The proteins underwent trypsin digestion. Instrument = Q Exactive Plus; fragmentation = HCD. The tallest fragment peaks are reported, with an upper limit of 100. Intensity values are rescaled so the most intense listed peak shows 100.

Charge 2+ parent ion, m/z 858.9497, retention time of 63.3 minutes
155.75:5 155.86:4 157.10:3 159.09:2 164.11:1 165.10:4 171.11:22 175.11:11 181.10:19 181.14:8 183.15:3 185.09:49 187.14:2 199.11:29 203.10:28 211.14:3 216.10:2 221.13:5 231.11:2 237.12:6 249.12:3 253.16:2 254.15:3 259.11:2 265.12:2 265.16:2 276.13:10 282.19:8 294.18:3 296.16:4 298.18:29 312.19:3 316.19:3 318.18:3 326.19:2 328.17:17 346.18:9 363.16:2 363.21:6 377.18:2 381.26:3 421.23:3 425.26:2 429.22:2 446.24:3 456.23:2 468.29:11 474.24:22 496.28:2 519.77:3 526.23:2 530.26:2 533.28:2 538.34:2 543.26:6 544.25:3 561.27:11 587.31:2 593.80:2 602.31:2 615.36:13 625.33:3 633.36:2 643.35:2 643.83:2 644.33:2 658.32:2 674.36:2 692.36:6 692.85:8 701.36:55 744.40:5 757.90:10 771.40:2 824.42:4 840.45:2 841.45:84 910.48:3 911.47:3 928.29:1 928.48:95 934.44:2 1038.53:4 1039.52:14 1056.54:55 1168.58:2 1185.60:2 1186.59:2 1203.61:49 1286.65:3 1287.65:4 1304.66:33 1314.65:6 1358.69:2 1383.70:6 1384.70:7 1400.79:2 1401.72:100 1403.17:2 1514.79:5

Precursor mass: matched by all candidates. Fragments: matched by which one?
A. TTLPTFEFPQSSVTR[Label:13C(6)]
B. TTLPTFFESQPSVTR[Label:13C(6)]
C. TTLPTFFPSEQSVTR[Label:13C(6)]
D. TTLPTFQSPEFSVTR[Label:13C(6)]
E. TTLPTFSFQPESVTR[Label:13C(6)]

Answer: D, TTLPTFQSPEFSVTR[Label:13C(6)].

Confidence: firm
Peak labels: 164.11 (y1-17), 171.11 (int PT-28), 175.11 (a2), 181.10 (int PT-18), 181.14 (y1), 183.15 (int LP-28), 185.09 (b2-18), 199.11 (int PT), 203.10 (b2), 211.14 (int LP), 216.10 (int QS), 221.13 (int TF-28), 231.11 (int TF-18), 249.12 (int TF), 265.16 (y2-17), 276.13 (int FQ), 282.19 (y2), 294.18 (int TLP-18), 298.18 (b3-18), 312.19 (int TLP), 316.19 (b3), 328.17 (int PTF-18), 346.18 (int PTF), 377.18 (int TFQ), 381.26 (y3), 421.23 (y7^2), 456.23 (y8-17^2), 468.29 (y4), 474.24 (int PTFQ), 496.28 (b5-18), 519.77 (y9-18^2), 561.27 (int PTFQS), 593.80 (y10-17^2), 602.31 (y10^2), 615.36 (y5), 643.35 (b6-18), 643.83 (y11-18^2), 644.33 (y11-17^2), 658.32 (int PTFQSP), 692.36 (y12-18^2), 692.85 (y12-17^2), 701.36 (y12^2), 744.40 (y6), 757.90 (y13^2), 771.40 (b7-18), 824.42 (y7-17), 841.45 (y7), 910.48 (y8-18), 911.47 (y8-17), 928.48 (y8), 1038.53 (y9-18), 1039.52 (y9-17), 1056.54 (y9), 1185.60 (y10-18), 1186.59 (y10-17), 1203.61 (y10), 1286.65 (y11-18), 1287.65 (y11-17), 1304.66 (y11), 1383.70 (y12-18), 1384.70 (y12-17), 1401.72 (y12), 1514.79 (y13)